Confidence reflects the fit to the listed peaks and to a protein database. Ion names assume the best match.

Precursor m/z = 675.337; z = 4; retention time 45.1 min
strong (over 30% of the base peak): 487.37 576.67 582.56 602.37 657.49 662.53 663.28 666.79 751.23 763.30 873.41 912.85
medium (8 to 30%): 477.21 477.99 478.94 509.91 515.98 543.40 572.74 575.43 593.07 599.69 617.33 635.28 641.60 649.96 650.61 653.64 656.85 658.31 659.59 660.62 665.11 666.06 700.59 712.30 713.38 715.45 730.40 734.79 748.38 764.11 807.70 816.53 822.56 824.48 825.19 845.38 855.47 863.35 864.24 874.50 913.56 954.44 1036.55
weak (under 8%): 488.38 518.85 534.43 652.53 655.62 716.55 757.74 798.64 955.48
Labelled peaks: [(649.96, "y12++"), (700.59, "y13++ +T"), (751.23, "y14++ +T"), (824.48, "y15++ +F"), (873.41, "y16++ +P"), (582.56, "y16+++"), (477.21, "b4"), (713.38, "b6 +HV"), (954.44, "b9 +PGS"), (757.74, "b14++"), (807.70, "b15++ +V"), (955.48, "b9 isotope")]
Best match: YANQHVPGSPFTTNVEPGVDASRVR 99%
Elemental formula: C117H180N36O38 | Share of listed intensity explained: 23% | Bonds covered: 9 of 24 | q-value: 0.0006 | Protein match: Filamin-C (CGI_10003521, K1PW06) | Residues: 1886-1910 | Order not fixed by the main ion series: Y1-Q4, H5-V6, P7-S9, E16-R25

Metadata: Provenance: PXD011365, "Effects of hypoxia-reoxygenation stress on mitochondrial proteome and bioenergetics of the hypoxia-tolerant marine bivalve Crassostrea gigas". Material from Magallana gigas was analysed. The sample: material: gill mitochondria. Proteins were cut into peptides with trypsin. Tandem mass spectra were obtained by CID. Fragment tolerance: 0.5 m/z.